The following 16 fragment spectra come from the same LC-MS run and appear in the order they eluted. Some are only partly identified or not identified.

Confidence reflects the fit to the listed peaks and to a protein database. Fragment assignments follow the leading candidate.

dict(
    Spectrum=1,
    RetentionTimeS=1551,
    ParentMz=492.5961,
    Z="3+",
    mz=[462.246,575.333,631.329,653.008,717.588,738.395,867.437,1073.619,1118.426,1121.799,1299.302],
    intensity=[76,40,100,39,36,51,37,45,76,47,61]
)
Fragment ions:
462.246 y4
575.333 y5
631.329 y10^2+
738.395 y6
867.437 y7
Putative IDs:
1) TLKEHEYIGMVR, probability 0.90
Calculated mass: 1474.7602 Da | Cleavages seen: 5 of 11

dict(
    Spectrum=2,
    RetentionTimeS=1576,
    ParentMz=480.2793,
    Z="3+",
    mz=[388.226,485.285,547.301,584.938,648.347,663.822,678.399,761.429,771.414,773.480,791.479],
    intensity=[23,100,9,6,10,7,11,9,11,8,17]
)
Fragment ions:
388.226 y4
485.285 y5
547.301 b5-H2O
648.347 y6
678.399 b6
761.429 y7
773.480 b7-H2O
791.479 b7
Putative IDs:
1) EKAHVLLYPGGVR, probability 0.90
Calculated mass: 1437.8092 Da | Cleavages seen: 4 of 12

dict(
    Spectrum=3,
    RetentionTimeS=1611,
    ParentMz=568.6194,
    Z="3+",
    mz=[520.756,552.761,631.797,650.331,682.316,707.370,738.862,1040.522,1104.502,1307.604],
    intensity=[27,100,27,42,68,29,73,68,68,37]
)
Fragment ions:
552.761 y10^2+
631.797 y12^2+
682.316 y13^2+
738.862 y14^2+
1040.522 y10-CH4SO
1104.502 y10
Putative IDs:
1) NILTSAPDGNREAAM(+15.99)K, probability 0.90
Calculated mass: 1702.8308 Da | Cleavages seen: 4 of 15

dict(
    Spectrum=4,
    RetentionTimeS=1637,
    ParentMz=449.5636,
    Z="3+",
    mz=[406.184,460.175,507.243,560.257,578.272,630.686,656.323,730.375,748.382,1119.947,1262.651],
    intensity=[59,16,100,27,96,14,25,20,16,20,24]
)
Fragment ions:
406.184 y3
507.243 y4
560.257 y5-H2O
578.272 y5
656.323 b7
730.375 y7-H2O
748.382 y7
Putative IDs:
1) APTTEVGLATAC(+57.02)R, probability 0.90
Calculated mass: 1345.6660 Da | Cleavages seen: 5 of 12

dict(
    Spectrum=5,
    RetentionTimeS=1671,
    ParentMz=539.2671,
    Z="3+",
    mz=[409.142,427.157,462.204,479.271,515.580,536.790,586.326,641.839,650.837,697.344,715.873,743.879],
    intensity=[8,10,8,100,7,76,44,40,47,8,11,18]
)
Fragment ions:
479.271 y7^2+
536.790 y8^2+
586.326 y9^2+
641.839 y10-H2O^2+
650.837 y10^2+
743.879 y12^2+
Putative IDs:
1) EGEEVDYRNVLHR, probability 0.90
Calculated mass: 1614.7750 Da | Cleavages seen: 5 of 12

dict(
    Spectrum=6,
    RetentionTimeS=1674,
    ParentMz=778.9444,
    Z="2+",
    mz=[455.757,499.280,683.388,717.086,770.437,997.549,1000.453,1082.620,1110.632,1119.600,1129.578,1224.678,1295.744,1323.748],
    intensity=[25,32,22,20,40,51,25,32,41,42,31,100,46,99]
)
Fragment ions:
455.757 b8^2+
499.280 b9^2+
683.388 b6
770.437 parent-NH3^2+
997.549 b9
1110.632 b10
1224.678 b11
1295.744 a12
1323.748 b12
Putative IDs:
1) LQDRGIVQSINVSK, probability 0.90
Calculated mass: 1555.8682 Da | Cleavages seen: 6 of 13

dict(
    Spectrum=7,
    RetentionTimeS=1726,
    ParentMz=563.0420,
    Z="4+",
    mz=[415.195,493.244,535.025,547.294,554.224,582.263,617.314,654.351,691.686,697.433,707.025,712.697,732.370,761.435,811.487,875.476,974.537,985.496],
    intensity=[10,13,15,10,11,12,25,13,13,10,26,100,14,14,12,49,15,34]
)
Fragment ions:
547.294 y4
617.314 y10-NH3^2+
654.351 y11^2+
697.433 y6-CH4SO
712.697 y18^3+
761.435 y6
875.476 y7
974.537 y8
Putative IDs:
1) IGTEHEKFGFEVNTLRPM(+15.99)K, probability 0.90
Calculated mass: 2248.1310 Da | Cleavages seen: 6 of 18

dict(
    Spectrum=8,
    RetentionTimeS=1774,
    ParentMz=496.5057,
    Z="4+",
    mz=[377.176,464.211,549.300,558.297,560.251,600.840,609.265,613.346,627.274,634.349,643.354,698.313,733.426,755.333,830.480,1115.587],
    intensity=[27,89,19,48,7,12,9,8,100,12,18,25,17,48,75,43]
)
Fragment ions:
377.176 y3
464.211 y4
558.297 b11^2+
609.265 y5-H2O
613.346 b5
627.274 y5
634.349 b13-H2O^2+
643.354 b13^2+
698.313 y6
755.333 y7
1115.587 b11
Putative IDs:
1) AKHYLSLTSGGLGAYSDSR, probability 0.90
Calculated mass: 1981.9858 Da | Cleavages seen: 7 of 18

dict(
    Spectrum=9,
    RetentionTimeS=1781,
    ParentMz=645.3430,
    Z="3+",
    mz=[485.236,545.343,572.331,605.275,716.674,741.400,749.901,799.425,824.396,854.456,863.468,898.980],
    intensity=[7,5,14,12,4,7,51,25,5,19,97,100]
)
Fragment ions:
545.343 y4
572.331 y9^2+
749.901 y12^2+
799.425 y13^2+
854.456 y14-H2O^2+
863.468 y14^2+
898.980 y15^2+
Putative IDs:
1) HAQVPEEARELEKELR, probability 0.90
Calculated mass: 1933.0017 Da | Cleavages seen: 6 of 15

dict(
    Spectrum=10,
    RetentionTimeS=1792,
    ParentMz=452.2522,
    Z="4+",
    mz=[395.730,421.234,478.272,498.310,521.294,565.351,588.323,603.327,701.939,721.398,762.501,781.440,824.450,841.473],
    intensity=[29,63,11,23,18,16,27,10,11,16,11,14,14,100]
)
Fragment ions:
421.234 y7^2+
521.294 y14^3+
588.323 y4
603.327 y11^2+
781.440 y14^2+
824.450 y7-NH3
841.473 y7
Putative IDs:
1) FPDKIGGHLPGVHYIR, probability 0.90
Calculated mass: 1804.9737 Da | Cleavages seen: 4 of 15

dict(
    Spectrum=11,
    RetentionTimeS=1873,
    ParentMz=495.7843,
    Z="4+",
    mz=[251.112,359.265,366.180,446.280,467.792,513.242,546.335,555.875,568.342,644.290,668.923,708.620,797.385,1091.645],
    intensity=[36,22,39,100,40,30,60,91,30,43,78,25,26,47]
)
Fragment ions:
359.265 y3
366.180 int HLD
446.280 y12^3+
555.875 y10^2+
644.290 b5
668.923 y12^2+
Putative IDs:
1) MFHLDPESKRPALVLVK, probability 0.60
2) anything else, probability 0.40

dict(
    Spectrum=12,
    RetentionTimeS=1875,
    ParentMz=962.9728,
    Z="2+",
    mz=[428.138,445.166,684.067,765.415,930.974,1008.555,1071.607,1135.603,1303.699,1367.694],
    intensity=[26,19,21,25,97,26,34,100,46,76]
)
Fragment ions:
428.138 b5-NH3
445.166 b5
765.415 y6
930.974 parent-CH4SO^2+
1071.607 y10-CH4SO
1135.603 y10
1303.699 y12-CH4SO
1367.694 y12
Putative IDs:
1) SNGGELTMGAIEKM(+15.99)ELTK, probability 0.60
2) anything else, probability 0.40

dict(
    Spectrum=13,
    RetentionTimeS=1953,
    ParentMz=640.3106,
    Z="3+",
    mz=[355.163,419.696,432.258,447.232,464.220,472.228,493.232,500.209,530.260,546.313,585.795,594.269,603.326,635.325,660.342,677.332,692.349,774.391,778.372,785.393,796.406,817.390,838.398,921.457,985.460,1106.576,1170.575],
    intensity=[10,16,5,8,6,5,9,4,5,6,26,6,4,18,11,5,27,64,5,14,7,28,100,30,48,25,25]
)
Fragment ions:
355.163 b4-H2O
419.696 y7^2+
432.258 int VGKF
447.232 y4
493.232 y8^2+
585.795 y10^2+
594.269 y5
603.326 y11-CH4SO^2+
635.325 y11^2+
692.349 y12^2+
774.391 y7-CH4SO
785.393 y14-CH4SO^2+
817.390 y14^2+
838.398 y7
921.457 y8-CH4SO
985.460 y8
1106.576 y10-CH4SO
1170.575 y10
Putative IDs:
1) EGVSYNVGKFPFM(+15.99)ANSR, probability 0.99
Calculated mass: 1917.9043 Da | Cleavages seen: 8 of 16

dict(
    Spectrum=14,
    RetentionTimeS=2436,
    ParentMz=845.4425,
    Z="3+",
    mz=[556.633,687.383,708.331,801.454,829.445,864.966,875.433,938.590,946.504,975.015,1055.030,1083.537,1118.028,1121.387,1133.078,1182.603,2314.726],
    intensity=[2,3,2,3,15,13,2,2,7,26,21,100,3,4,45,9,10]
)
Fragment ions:
687.383 y5
829.445 y15^2+
864.966 y16^2+
946.504 y17^2+
975.015 y18^2+
1055.030 y19^2+
1083.537 y20^2+
1133.078 y21^2+
1182.603 y22^2+
Putative IDs:
1) VAVVGC(+57.02)GYAGVELAATISERLQDR, probability 0.90
Calculated mass: 2533.2959 Da | Cleavages seen: 9 of 23

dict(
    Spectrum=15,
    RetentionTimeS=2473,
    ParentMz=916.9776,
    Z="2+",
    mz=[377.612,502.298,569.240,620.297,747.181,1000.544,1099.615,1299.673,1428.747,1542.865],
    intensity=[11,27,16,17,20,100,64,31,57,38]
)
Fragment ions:
502.298 y5
1000.544 y10
1099.615 y11
1299.673 y13
1428.747 y14
Putative IDs:
1) GFSIEEAVGQDVVGALNK, probability 0.90
Calculated mass: 1831.9316 Da | Cleavages seen: 5 of 17

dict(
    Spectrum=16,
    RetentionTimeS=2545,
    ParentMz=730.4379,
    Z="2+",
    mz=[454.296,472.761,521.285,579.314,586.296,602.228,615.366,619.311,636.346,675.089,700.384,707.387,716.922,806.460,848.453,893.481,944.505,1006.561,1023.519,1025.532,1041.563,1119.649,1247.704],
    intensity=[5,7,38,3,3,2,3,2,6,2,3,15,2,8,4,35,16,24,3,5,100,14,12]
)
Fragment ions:
454.296 b4
579.314 y5
619.311 y6-NH3
636.346 y6
707.387 y7
806.460 y8
893.481 y9
1006.561 y10
1119.649 y11
1247.704 y12
Putative IDs:
1) VIQLLSVAGGFLSR, probability 0.99
Calculated mass: 1458.8558 Da | Cleavages seen: 8 of 13

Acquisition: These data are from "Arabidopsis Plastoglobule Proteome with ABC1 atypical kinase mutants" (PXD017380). The sample was sourced from Arabidopsis thaliana. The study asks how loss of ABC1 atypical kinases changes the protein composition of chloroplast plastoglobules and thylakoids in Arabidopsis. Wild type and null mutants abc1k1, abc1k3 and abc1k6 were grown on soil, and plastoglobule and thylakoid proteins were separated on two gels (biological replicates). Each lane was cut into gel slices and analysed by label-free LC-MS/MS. Recorded for this sample: strain: Col-0; time: 2.5 weeks growth; medium: soil, 16 hour photoperiod. Peptides were generated by digestion with trypsin. These spectra were measured on Q Exactive.